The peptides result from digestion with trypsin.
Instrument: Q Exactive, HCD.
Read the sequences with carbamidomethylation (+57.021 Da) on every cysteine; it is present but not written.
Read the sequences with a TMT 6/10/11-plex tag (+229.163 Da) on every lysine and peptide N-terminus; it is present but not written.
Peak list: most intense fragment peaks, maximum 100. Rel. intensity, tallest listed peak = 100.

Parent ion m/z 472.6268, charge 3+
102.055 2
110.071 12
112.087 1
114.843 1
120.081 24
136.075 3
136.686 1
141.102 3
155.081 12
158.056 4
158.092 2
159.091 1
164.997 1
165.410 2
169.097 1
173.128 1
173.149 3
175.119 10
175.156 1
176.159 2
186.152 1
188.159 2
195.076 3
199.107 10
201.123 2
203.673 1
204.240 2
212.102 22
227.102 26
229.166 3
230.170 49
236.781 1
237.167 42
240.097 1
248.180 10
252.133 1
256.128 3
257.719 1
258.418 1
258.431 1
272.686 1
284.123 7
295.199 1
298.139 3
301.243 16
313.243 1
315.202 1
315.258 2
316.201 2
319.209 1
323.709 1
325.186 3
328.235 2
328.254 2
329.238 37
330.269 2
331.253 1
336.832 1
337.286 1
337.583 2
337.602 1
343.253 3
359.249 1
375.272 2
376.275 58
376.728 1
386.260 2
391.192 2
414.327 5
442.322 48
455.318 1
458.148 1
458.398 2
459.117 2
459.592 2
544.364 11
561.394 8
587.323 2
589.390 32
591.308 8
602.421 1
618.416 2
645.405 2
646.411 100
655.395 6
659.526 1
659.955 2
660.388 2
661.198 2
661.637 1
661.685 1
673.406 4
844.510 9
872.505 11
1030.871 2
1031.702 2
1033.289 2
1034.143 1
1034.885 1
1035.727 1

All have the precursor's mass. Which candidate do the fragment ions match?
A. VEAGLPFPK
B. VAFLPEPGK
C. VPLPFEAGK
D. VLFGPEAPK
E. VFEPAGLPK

Which one? D, VLFGPEAPK.

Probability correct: 99%
Fragment assignments:
ion	m/z
E immonium	102.055
F immonium	120.081
int. AP-CO	141.102
int. GP	155.081
int. AP	169.097
int. PE-CO	199.107
int. PE	227.102
whole tag	230.170
y2++	237.167
y3++	272.686
int. GPE	284.123
int. PEA	298.139
a1	301.243
b1	329.238
y1-NH3	359.249
y1	376.275
y5-H2O++	376.728
a2	414.327
b2	442.322
y2-H2O	455.318
y3	544.364
a3	561.394
b3	589.390
a4	618.416
b4	646.411
y4-H2O	655.395
y4	673.406
a6	844.510
b6	872.505